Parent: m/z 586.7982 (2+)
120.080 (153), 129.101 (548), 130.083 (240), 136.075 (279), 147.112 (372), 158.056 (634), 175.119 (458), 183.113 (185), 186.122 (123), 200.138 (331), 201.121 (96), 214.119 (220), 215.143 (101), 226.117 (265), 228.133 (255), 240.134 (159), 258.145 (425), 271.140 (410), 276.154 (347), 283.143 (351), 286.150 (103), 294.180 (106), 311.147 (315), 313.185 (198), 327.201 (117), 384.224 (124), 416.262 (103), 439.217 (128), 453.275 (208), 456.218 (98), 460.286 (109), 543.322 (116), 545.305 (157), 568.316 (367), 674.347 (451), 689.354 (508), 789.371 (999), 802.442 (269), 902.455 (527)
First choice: [Carbamyl]-NLLDEELQR, 0.90
Molecular formula: C48H81N15O19; Error: -1.3 ppm; Matched intensity: 36%; Cleavages seen: 7 of 8; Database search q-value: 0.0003; Taxon: Homo sapiens; Order not fixed by the main ion series: L7-Q8
Peak assignments:
158.056  b1
175.119  y1
271.140  b2
286.150  y2-NH3
384.224  b3
416.262  y3
545.305  y4
674.347  y5
789.371  y6
902.455  y7

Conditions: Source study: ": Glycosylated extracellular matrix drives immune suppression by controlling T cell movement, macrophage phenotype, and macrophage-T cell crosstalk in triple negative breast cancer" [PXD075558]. The specimen is from Homo sapiens. Proteolysis: trypsin. The measurements were made on Q Exactive.